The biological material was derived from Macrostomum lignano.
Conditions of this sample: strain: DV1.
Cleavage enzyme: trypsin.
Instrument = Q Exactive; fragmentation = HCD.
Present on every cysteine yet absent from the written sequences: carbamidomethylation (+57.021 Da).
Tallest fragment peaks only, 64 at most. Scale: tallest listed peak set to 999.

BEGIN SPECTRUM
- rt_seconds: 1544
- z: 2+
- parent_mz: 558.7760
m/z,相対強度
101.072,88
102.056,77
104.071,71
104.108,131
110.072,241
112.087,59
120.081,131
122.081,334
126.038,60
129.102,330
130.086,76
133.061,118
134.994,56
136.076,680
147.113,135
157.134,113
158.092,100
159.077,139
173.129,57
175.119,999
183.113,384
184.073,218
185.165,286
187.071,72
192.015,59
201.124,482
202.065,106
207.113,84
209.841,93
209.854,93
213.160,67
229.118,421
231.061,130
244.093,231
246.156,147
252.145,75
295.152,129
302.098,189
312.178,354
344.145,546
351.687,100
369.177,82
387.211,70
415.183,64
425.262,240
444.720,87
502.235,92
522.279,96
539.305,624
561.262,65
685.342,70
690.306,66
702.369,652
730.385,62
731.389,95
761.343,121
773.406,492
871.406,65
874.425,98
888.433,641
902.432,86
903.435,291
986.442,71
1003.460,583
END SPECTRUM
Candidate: LDDAYNLHR, firm, 99%
Modifications: none
Molecular formula: C48H73N15O16
Mass error: +1.3 ppm
Measured neutral mass: 1115.537 Da
Residues the ladder does not order: none
What each peak is: imm H = 110.072 | imm R-NH3 = 112.087 | imm Y = 136.076 | y1-NH3 = 158.092 | int(DA-CO) = 159.077 | y1 = 175.119 | int(DA) = 187.071 | a2 = 201.124 | b2 = 229.118 | int(DD) = 231.061 | y2-NH3 = 295.152 | int(DDA) = 302.098 | y2 = 312.178 | b3 = 344.145 | y5++ = 351.687 | y6++ = 387.211 | b4 = 415.183 | y3 = 425.262 | y7++ = 444.720 | y8++ = 502.235 | y4-NH3 = 522.279 | y4 = 539.305 | y5-NH3 = 685.342 | y5 = 702.369 | y6 = 773.406 | y7-NH3 = 871.406 | y7 = 888.433 | y8-NH3 = 986.442 | y8 = 1003.460